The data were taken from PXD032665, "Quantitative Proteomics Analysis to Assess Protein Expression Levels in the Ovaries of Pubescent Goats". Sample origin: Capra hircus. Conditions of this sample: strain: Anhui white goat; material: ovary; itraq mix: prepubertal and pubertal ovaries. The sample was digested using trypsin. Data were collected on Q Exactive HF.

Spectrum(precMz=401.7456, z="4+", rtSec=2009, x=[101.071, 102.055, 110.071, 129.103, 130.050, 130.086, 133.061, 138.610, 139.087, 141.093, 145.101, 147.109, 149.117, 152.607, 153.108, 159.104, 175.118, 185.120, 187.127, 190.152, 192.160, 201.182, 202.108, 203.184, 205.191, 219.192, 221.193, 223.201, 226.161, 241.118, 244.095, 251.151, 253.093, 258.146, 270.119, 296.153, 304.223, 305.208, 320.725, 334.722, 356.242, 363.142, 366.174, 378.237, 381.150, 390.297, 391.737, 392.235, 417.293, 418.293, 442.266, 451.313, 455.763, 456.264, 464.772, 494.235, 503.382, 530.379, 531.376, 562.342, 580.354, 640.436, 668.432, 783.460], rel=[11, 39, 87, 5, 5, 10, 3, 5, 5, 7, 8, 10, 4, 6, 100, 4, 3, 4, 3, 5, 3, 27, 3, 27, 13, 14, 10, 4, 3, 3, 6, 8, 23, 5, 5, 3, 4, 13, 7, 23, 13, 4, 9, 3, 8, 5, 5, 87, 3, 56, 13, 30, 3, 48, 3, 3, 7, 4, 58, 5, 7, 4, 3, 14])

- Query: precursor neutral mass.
  Taking the proton mass 1.00728 off the m/z and then multiplying by 4 gives 1602.953 Da.

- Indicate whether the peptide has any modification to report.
  Yes; an iTRAQ 8-plex tag on the N-terminus and an iTRAQ 8-plex tag on K8.

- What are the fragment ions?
  451.313 is y1 +K(itraq8); 226.161 is y1^2+; 580.354 is y2 +E; 418.293 is b1 +(itraq8)-L; 531.376 is b2 +L; 668.432 is b3 +H; 334.722 is b3^2+; 783.460 is b4 +D; 392.235 is b4^2+; 456.264 is b5^2+ +Q; 562.342 is y2-18; 390.297 is a1; 503.382 is a2; 640.436 is a3; 253.093 is HD internal; 366.174 is LHD internal; 381.150 is HDQ internal; 494.235 is LHDQ internal; 101.071 is Q immonium; 102.055 is E immonium; 110.071 is H immonium; 305.208 is intact tag

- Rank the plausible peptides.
  (itraq8)-LLHDQIEK(itraq8) - 99%